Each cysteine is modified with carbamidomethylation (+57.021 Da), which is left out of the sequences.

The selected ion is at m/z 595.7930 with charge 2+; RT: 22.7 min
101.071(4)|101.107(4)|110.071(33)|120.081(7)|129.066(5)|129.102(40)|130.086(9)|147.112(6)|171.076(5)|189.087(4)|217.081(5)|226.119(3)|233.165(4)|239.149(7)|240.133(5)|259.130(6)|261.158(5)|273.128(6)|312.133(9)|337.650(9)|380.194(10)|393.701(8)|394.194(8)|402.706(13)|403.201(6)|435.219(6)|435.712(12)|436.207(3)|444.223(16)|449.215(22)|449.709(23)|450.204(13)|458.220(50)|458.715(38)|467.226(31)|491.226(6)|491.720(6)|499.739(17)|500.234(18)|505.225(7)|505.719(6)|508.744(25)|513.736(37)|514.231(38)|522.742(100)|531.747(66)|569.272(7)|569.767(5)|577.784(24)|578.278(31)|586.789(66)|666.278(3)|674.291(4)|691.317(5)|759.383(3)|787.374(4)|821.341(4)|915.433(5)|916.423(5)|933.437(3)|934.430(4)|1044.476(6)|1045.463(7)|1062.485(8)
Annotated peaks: 101.07 [a(1)], 101.11 [imm. K], 110.07 [imm. H], 129.10 [y(1)-18], 130.09 [y(1)-17], 147.11 [y(1)], 239.15 [b(2)-18], 240.13 [b(2)-17], 259.13 [y(2)-17], 337.65 [b(5)^2], 394.19 [b(6)^2], 449.22 [b(7)-18^2], 449.71 [b(7)-17^2], 458.22 [b(7)^2], 458.72 [y(7)-18^2], 513.74 [b(8)-18^2], 514.23 [b(8)-17^2], 522.74 [b(8)^2], 586.79 [p-18^2], 666.28 [y(5)-18], 674.29 [b(5)], 759.38 [a(6)], 787.37 [b(6)], 821.34 [y(6)], 915.43 [b(7)], 916.42 [y(7)-18], 934.43 [y(7)], 1044.48 [b(8)]
What it could be:
1. QKLHELQEK with a calcium ion in place of two protons (+37.947 Da) (unlocalised)	0.90
Protein match: Apolipoprotein A-I (APOA1, P02647); Taxon: Homo sapiens

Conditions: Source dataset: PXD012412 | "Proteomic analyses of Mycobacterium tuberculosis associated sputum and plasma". Species in the dataset: Mycobacterium tuberculosis and Homo sapiens. Enzymatic digestion was performed using trypsin. Fragmentation: HCD; instrument: Q Exactive.